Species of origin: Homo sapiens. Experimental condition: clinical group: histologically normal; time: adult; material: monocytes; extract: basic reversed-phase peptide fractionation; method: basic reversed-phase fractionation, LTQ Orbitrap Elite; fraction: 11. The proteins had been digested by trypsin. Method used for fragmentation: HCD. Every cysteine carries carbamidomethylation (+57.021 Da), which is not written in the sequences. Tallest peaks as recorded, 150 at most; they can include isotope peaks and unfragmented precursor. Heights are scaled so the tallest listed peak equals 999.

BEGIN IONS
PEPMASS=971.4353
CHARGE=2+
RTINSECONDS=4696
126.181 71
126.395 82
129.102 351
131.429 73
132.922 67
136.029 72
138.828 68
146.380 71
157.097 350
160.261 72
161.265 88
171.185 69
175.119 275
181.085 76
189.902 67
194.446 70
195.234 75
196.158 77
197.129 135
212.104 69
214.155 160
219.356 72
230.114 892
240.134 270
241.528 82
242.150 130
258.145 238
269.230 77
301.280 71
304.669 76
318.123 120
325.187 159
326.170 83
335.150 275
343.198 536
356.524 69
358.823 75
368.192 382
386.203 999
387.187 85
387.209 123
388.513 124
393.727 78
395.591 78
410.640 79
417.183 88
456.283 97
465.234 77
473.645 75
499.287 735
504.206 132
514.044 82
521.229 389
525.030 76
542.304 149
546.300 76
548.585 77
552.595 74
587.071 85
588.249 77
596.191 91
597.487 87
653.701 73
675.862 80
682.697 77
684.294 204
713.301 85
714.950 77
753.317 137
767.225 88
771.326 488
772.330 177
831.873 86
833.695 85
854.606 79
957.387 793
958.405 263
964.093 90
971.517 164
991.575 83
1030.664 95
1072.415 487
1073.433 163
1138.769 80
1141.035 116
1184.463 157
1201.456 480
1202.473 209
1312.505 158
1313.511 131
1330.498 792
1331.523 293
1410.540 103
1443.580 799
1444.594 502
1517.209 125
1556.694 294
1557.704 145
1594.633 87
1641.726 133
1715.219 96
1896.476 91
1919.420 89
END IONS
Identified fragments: y1 at 175.119; y2 at 335.150; y3 at 521.229; y4 at 684.294; y5 at 771.326; y7 at 957.387; y8 at 1072.415; y9 at 1201.456; y10 at 1330.498; y11 at 1443.580; b1 at 157.097; b2 at 258.145; b3 at 386.203; b4 at 499.287; y2-NH3 at 318.123; y3-NH3 at 504.206; y5-H2O at 753.317; b2-H2O at 240.134; b3-H2O at 368.192; a1 at 129.102; int. TQ-H2O at 212.104; int. QL-CO at 214.155; int. TQ at 230.114; int. QL at 242.150; int. TQL-H2O at 325.187; int. TQL at 343.198; int. TQLL at 456.283; b3 13C at 387.209; y5 13C at 772.330; y11 13C at 1444.594
Putative IDs: {"[Carbamyl]-ITQLLEEDGESYWCR": "99%"}
Formula: C83H124N22O30S
Monoisotopic mass: 1940.8574 Da
Share of listed intensity explained: 61%
Neutral mass: 1940.856 Da
Residues whose order the peaks leave open: G9-E10